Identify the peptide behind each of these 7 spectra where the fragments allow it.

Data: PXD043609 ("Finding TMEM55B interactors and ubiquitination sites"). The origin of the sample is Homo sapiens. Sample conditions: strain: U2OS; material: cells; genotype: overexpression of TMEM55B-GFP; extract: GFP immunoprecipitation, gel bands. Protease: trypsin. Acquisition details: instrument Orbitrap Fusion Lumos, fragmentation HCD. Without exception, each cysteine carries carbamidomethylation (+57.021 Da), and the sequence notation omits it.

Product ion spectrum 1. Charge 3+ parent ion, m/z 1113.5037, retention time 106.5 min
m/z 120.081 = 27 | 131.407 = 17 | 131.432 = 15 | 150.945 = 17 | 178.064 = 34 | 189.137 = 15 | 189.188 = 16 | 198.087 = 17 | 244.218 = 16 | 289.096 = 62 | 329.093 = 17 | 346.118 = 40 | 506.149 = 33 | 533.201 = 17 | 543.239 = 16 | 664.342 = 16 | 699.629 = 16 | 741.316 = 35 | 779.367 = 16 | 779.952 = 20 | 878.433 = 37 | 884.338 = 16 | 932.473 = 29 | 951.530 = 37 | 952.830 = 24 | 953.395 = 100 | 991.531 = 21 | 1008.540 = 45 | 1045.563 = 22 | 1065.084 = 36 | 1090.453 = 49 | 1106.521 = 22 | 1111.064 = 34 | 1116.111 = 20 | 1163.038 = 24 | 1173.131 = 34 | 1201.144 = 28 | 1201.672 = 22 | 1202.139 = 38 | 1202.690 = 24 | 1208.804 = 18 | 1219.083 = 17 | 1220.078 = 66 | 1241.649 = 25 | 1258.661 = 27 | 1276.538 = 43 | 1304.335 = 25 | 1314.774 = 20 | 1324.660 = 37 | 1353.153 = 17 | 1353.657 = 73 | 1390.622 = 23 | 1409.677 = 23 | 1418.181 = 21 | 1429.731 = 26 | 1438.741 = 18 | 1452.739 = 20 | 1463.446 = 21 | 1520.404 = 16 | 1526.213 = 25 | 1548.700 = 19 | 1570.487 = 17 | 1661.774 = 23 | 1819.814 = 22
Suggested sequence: CQGCQGPILDN[Deamidated]YISALSALWHPDCFVCR
Chance of being right: 15%
Close rivals: CQGCQGPILDNYISALSALWHPDCFVCR with an M+1 precursor (confidence 10%)
The extra dalton could be deamidation or an isotope peak.
Ion assignments (first sequence):
120.08,F immonium
289.10,b2
329.09,b3-NH3
346.12,b3
506.15,b4
741.32,y5
884.34,b8-NH3
953.40,y7
1090.45,y8
1163.04,y19^2+
1276.54,y9
1353.15,y23^2+

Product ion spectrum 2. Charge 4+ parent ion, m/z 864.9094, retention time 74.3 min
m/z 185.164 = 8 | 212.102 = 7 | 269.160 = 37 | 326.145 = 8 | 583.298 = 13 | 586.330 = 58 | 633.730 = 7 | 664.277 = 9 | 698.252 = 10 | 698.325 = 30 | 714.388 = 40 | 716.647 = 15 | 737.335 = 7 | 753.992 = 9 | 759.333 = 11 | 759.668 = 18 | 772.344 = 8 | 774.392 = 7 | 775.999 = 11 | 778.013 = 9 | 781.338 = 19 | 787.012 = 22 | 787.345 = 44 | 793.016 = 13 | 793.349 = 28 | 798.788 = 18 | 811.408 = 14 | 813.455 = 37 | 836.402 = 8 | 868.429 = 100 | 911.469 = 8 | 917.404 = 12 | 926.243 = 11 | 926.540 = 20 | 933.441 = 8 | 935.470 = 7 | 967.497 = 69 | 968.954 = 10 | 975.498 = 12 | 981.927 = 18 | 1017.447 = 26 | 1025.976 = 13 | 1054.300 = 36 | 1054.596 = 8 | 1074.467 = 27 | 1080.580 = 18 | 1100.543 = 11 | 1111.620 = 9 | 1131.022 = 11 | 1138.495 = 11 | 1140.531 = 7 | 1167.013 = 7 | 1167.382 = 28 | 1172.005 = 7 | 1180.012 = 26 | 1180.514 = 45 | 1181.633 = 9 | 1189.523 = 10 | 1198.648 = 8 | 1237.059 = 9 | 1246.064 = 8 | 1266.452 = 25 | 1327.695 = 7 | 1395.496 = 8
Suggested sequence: LWHQHS[Phospho]VTEEIGHAQEANQTLVGIDWQHL
Chance of being right: 65%
Close rivals: LWHQHSVT[Phospho]EEIGHAQEANQTLVGIDWQHL (confidence 20%)
The doubt is over which residue is modified.
Source protein: E3 ubiquitin-protein ligase UBR2 (UBR2, Q8IWV8)
Organism: Homo sapiens
Ion assignments (first sequence):
269.16,y2
583.30,y4
664.28,b10^2+
698.33,y5
716.65,b18^3+
759.33,b19^3+
759.67,b19^3+ M+1
793.02,b20^3+
793.35,b20^3+ M+1
811.41,y6
868.43,y7
917.40,b15^2+
967.50,y8
981.93,b16^2+
1017.45,b17^2+
1074.47,b18^2+
1080.58,y9
1138.50,b19^2+
1180.01,b20-H2O^2+
1180.51,b20-H2O^2+ M+1
1181.63,y10
1237.06,b21-NH3^2+

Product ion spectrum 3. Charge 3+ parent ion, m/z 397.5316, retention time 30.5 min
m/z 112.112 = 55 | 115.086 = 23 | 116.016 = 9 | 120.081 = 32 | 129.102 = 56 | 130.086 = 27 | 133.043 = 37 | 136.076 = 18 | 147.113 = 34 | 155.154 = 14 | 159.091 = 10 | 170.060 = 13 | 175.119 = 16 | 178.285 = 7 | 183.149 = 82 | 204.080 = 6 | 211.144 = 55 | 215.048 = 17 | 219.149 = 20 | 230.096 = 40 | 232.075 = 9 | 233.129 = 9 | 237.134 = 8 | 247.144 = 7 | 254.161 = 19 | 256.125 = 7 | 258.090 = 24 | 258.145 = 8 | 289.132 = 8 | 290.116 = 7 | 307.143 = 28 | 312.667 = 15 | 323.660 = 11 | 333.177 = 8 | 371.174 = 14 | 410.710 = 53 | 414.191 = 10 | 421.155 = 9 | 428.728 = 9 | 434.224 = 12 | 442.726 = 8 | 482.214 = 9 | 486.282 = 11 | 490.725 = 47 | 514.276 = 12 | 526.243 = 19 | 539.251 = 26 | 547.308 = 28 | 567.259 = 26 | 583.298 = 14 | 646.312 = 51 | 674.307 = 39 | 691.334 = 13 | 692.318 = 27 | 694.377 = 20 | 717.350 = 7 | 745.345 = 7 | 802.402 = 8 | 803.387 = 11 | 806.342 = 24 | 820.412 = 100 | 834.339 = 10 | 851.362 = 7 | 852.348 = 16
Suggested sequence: [Delta:H(2)C(2)]-IACPRPYCK
Chance of being right: 85%
Theoretical neutral mass: 1189.5736 Da
Share of listed intensity explained: 63%
Backbone bonds with an ion: 6 of 8
Source protein: Type 1 phosphatidylinositol 4,5-bisphosphate 4-phosphatase (PIP4P1, Q86T03)
Organism: Homo sapiens
Ion assignments:
112.11,a1
129.10,y1-H2O
130.09,y1-NH3
133.04,C(cam) immonium
136.08,Y immonium
147.11,y1
183.15,a2
204.08,internal AC-CO
211.14,b2
230.10,internal CP-CO
232.08,internal AC
254.16,internal PR
258.09,internal CP
289.13,y2-H2O
290.12,y2-NH3
307.14,y2
312.67,b5^2+
371.17,b3
410.71,y6^2+
414.19,internal CPR
421.16,internal PYC
442.73,b7^2+
482.21,y7-NH3^2+
490.73,y7^2+
514.28,internal PRPY
526.24,y8^2+
567.26,y4
674.31,internal PRPYC
803.39,y6-NH3
820.41,y6

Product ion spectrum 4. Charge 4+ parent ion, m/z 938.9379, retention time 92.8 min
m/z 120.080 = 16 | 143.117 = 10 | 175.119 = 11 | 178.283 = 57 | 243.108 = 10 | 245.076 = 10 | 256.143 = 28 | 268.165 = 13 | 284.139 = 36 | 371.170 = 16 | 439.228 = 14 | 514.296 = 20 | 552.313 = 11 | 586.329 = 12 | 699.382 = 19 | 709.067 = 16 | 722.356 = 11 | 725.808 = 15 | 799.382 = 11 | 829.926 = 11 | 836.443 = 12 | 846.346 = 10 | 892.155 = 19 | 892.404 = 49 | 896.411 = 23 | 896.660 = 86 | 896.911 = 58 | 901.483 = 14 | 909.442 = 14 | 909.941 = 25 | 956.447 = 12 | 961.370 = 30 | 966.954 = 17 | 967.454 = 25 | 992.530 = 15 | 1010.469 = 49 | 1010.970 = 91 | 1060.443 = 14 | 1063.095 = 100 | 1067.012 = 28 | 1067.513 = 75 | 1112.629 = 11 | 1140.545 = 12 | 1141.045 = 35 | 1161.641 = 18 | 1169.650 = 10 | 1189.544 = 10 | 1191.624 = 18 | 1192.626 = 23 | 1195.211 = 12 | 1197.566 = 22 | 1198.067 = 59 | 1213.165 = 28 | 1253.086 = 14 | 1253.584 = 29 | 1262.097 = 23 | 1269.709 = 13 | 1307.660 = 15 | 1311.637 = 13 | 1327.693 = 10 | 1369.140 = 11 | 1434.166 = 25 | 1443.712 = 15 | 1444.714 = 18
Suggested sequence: GLPWSCSVEDVQNFLSDCTIHDGAAGVHFIYTR with an M+1 precursor
Chance of being right: 45%
Close rivals: GLPWSCSVEDVQN[Deamidated]FLSDCTIHDGAAGVHFIYTR (confidence 25%); GLPWSCSVEDVQ[Deamidated]NFLSDCTIHDGAAGVHFIYTR (confidence 20%)
Source protein: Heterogeneous nuclear ribonucleoprotein F (HNRNPF, P52597)
Organism: Homo sapiens
Ion assignments (first sequence):
120.08,F immonium
143.12,a2
175.12,y1
268.17,b3
371.17,internal PWS
439.23,y3
552.31,y4
699.38,y5
722.36,y13^2+
836.44,y6
909.44,y16^2+
909.94,y16^2+ M+1
966.95,y17^2+
967.45,y17^2+ M+1
992.53,y8
1010.47,y18^2+
1010.97,y18^2+ M+1
1067.01,y19^2+
1067.51,y19^2+ M+1
1140.55,y20^2+
1141.05,y20^2+ M+1
1191.62,y11
1192.63,y11 M+1
1197.57,y21^2+
1198.07,y21^2+ M+1
1253.09,y22-NH3^2+
1253.58,y22-NH3^2+ M+1
1443.71,y13
1444.71,y13 M+1

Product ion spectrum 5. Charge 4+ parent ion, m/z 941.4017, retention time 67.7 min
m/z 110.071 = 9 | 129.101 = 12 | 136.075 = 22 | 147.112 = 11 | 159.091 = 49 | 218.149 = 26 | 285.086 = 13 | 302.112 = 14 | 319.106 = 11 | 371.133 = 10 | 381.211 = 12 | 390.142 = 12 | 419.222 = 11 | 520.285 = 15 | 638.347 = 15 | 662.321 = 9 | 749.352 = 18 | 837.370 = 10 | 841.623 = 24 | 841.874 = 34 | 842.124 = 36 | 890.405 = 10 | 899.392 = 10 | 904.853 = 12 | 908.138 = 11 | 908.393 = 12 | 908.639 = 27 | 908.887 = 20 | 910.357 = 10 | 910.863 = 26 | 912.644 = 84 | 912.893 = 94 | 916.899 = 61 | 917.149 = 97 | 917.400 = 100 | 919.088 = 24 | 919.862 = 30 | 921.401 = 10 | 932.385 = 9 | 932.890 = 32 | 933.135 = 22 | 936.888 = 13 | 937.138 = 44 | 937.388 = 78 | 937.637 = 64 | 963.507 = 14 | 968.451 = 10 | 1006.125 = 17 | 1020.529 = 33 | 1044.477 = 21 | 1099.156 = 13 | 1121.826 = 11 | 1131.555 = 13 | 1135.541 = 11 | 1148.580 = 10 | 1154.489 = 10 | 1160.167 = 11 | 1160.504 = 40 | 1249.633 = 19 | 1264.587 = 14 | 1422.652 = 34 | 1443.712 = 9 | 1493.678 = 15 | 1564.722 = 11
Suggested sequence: WDSY[Phospho]DNFSGHRDDGMEEVVGHTQGPLDGSLYAK
Chance of being right: 30%
Close rivals: WDSYDNFS[Phospho]GHRDDGMEEVVGHTQGPLDGSLYAK (confidence 25%); WDS[Phospho]YDNFSGHRDDGMEEVVGHTQGPLDGSLYAK (confidence 20%)
The doubt is over which residue is modified.
Ion assignments (first sequence):
110.07,H immonium
129.10,y1-H2O
136.08,Y immonium
147.11,y1
159.09,W immonium
218.15,y2
302.11,b2
371.13,b3-H2O
381.21,y3
638.35,y6
916.90,p-H3PO4^4+
917.15,p-H3PO4^4+ M+1
917.40,p-H3PO4^4+ M+2
919.09,y26^3+
936.89,p-H2O^4+
937.14,p-NH3^4+
937.39,p-NH3^4+ M+1
937.64,p-NH3^4+ M+2
963.51,y9
1006.13,y28^3+
1020.53,y10
1044.48,y29^3+
1131.56,y11-NH3
1148.58,y11
1154.49,y31^3+
1249.63,y12
1443.71,y14

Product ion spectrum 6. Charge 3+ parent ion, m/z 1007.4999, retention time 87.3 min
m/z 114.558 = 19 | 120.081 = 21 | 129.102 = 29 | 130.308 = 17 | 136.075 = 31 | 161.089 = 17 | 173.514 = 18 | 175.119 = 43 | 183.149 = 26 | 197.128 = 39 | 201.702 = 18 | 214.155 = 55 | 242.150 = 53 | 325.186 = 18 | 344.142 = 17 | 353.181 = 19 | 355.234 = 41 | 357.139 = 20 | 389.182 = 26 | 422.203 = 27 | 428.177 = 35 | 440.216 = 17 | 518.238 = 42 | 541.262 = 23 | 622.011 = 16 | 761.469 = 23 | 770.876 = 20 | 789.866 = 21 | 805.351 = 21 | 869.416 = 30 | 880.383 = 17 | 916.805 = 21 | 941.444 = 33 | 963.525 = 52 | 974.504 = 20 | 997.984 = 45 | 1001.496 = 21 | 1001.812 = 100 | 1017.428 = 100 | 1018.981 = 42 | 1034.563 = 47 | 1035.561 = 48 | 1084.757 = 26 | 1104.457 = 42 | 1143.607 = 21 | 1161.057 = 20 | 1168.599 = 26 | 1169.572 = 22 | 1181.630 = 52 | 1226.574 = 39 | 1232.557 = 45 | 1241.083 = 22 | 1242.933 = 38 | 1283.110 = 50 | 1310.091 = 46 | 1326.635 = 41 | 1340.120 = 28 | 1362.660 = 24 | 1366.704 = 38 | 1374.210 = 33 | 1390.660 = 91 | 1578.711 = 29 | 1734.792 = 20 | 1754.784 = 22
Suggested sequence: QLLPQECPVGAQATCGQFASDVQFVLR with an M+1 precursor
Chance of being right: 90%
Theoretical neutral mass: 3018.4692 Da
Share of listed intensity explained: 26%
Backbone bonds with an ion: 9 of 26
Source protein: Ras association domain-containing protein 7 (RASSF7, Q02833)
Organism: Homo sapiens
Ion assignments:
120.08,F immonium
175.12,y1
214.16,a2
242.15,b2
325.19,internal PVGA
355.23,b3
761.47,y6
869.42,b7
963.53,y8
1001.50,p-NH3^3+
1034.56,y9
1035.56,y9 M+1
1181.63,y10
1366.70,y12

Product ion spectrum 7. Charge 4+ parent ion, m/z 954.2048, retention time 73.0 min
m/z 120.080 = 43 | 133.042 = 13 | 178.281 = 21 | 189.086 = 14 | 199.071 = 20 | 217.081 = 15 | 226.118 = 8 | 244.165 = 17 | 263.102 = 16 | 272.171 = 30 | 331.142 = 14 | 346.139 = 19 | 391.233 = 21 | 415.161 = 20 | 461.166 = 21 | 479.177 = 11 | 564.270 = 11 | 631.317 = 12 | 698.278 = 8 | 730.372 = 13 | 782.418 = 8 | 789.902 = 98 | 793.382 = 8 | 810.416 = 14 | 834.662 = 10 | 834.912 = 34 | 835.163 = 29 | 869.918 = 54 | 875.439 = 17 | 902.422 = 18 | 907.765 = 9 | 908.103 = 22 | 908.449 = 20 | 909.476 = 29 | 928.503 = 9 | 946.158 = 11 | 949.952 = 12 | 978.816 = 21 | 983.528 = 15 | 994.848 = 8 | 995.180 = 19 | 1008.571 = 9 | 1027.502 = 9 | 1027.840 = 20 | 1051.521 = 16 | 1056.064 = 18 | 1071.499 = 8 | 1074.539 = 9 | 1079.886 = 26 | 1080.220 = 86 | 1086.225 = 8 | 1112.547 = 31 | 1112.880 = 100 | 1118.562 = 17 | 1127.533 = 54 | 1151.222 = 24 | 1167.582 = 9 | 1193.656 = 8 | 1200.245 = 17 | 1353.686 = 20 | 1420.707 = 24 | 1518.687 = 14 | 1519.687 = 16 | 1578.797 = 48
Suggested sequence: ESFDPSAFLVPRDPALCQHKPLT[Phospho]PQGDELSEPR
Chance of being right: 85%
Theoretical neutral mass: 3812.7869 Da
Share of listed intensity explained: 38%
Backbone bonds with an ion: 9 of 32
Source protein: Ubiquitin carboxyl-terminal hydrolase 32 (USP32, Q8NFA0)
Organism: Homo sapiens
Ion assignments:
120.08,F immonium
133.04,C(cam) immonium
189.09,a2
199.07,b2-H2O
217.08,b2
272.17,y2
346.14,b3-H2O
461.17,b4-H2O
479.18,b4
564.27,y10^2+
730.37,y6
902.42,y8
907.77,y23^3+
908.10,y23^3+ M+1
949.95,p-NH3^4+
1027.50,y26^3+
1027.84,y26^3+ M+1
1112.55,y29^3+
1112.88,y29^3+ M+1
1127.53,y10
1420.71,y13-H3PO4
1518.69,y13
1519.69,y13 M+1